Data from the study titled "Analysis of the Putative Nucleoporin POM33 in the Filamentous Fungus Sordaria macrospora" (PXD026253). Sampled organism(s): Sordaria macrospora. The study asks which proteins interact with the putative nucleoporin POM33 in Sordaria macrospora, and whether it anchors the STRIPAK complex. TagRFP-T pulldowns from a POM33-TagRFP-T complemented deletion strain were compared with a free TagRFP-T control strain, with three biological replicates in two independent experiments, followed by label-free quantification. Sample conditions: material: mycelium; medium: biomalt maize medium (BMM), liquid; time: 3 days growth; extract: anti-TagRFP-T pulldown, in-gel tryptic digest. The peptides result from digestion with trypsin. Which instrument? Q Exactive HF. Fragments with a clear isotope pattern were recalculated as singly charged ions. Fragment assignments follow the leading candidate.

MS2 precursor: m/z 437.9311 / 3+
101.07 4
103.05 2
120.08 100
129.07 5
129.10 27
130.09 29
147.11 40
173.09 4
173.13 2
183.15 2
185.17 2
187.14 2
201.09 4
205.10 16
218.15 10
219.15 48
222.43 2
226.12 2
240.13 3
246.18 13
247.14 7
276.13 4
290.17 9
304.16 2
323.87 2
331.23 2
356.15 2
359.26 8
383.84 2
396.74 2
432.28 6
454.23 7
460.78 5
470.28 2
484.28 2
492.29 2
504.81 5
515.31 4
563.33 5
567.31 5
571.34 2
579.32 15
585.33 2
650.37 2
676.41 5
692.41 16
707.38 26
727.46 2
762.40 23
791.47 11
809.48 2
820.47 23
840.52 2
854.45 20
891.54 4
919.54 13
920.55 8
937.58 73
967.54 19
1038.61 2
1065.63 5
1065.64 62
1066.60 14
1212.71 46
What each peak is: 147.11 = y1 +K, 246.18 = y2 +V, 359.26 = y3 +I, 571.34 = y5 +PD, 840.52 = y7 +IR, 937.58 = y8 +P, 504.81 = y9++ +A, 1065.64 = y10 +G, 1212.71 = y11 +F, 247.14 = b2 +VF, 304.16 = b3 +G, 1066.60 = b10, 129.10 = y1-H2O, 130.09 = y1-NH3, 920.55 = y8-NH3, 460.78 = y8-NH3++, 219.15 = a2, 1038.61 = a10, 101.07 = int(GA-CO), 129.07 = int(GA), 205.10 = int(FG), 226.12 = int(GAP), 276.13 = int(FGA), 579.32 = int(PIRPD), 692.41 = int(PIRPDI), 120.08 = immonium F
First choice: VFGAPIRPDIVK - near certain
Formula: C62H102N16O15
Precursor error: +0.3 ppm
Matched intensity: 70%
Backbone bonds with an ion: 9 of 11
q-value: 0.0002
From protein: Large ribosomal subunit protein uL4 C-terminal domain-containing protein (SMACR_02606, A0A8S9A057)
Protein positions: 26-37
Organism: Sordaria macrospora